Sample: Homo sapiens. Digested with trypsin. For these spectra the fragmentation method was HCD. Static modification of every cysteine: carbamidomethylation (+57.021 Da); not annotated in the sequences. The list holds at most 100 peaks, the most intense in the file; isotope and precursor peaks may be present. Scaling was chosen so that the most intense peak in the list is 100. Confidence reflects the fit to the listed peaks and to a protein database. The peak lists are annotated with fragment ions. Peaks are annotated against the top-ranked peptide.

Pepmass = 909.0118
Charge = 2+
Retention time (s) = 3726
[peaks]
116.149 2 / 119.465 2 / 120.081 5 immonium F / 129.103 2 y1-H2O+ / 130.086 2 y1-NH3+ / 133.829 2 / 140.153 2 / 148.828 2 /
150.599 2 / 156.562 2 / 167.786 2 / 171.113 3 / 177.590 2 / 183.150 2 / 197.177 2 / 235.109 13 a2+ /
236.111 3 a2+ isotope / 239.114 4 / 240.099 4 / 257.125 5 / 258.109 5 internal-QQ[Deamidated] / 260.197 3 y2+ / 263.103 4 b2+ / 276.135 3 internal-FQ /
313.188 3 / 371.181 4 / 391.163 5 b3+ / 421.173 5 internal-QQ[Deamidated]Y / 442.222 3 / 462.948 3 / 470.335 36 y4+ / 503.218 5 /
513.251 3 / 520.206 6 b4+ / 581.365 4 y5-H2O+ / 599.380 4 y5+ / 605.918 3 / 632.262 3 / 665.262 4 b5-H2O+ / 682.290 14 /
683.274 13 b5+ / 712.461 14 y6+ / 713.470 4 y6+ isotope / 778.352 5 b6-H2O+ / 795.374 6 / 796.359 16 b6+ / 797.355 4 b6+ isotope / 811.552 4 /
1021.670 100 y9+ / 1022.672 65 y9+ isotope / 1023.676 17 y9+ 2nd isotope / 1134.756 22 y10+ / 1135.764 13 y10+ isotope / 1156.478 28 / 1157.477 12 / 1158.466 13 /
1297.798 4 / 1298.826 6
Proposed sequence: DFQQ[Deamidated]YLPLVIEPLIK
Confidence: high, 98%
Mods: deamidation on Q4
Calculated monoisotopic mass: 1816.0022 Da
Intensity explained: 71%
Order not fixed by the main ion series: D1-F2, P7-V9, P12-L13, I14-K15